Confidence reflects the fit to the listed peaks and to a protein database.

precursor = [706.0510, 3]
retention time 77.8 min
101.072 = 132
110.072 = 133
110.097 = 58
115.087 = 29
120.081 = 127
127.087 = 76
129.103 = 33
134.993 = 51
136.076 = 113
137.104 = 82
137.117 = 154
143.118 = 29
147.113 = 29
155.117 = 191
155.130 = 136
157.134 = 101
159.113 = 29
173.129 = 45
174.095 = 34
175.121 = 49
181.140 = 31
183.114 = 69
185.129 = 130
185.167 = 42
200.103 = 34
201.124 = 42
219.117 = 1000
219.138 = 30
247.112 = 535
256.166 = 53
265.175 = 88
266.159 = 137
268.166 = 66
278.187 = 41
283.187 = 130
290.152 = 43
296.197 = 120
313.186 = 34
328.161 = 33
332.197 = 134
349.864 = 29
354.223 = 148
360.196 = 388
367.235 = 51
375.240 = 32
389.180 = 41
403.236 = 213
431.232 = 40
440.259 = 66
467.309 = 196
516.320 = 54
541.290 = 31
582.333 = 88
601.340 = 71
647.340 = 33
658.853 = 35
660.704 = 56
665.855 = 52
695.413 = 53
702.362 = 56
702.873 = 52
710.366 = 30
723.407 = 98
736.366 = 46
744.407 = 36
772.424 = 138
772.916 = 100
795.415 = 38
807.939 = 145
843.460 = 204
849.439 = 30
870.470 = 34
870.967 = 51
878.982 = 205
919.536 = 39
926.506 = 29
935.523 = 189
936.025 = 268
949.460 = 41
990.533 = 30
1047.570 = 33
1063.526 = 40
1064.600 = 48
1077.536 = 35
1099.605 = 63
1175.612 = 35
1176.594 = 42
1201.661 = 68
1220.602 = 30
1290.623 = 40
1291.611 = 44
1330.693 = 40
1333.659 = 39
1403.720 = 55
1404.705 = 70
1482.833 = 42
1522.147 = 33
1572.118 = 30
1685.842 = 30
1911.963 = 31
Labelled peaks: 155.13: y1, 283.19: y2, 354.22: y3, 467.31: y4, 582.33: y5, 695.41: y6, 1064.60: y9, 1201.66: y10, 601.34: y10²⁺, 665.86: y11²⁺, 772.42: y14²⁺, 807.94: y15²⁺, 843.46: y16²⁺, 878.98: y17²⁺, 935.52: y18²⁺, 247.11: b2, 360.20: b3, 431.23: b4, 137.12: y1-H2O, 265.18: y2-H2O, 266.16: y2-NH3, 919.54: y8-NH3, 870.47: y17-NH3²⁺, 926.51: y18-H2O²⁺, 183.11: b2-CH4SO, 296.20: b3-CH4SO, 367.24: b4-CH4SO, 1290.62: b13-H2O, 1291.61: b13-NH3, 1403.72: b14-H2O, 1404.71: b14-NH3, 702.36: b14-H2O²⁺, 219.12: a2, 332.20: a3, 403.24: a4, 157.13: internal LA-CO, 185.13: internal LA, 200.10: internal AQ, 256.17: internal LAA, 313.19: internal LAQ, 101.07: Q immonium, 110.07: H immonium, 870.97: y17-NH3²⁺ 13C, 936.03: y18²⁺ 13C
Assignment: M[Oxidation]VLAAAGGVEHQQLLDLAQK[Label:13C(6)15N(2)] (0.99)
Modified residues: oxidation on M1 and a heavy SILAC label on K20
Elemental formula: C85[13C]6H154N24[15N]2O29S
Matched intensity: 69%
Bond coverage: 14 of 19
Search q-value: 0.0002
Species: Homo sapiens
Neutral mass: 2115.131 Da

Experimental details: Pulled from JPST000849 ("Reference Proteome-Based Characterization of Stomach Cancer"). Origin (species): Homo sapiens. Conditions of this sample: strain: SNU-16; material: cells; health: stomach cancer; fraction: fraction 6. Proteins were digested with trypsin. Run on Q Exactive, fragmented with HCD.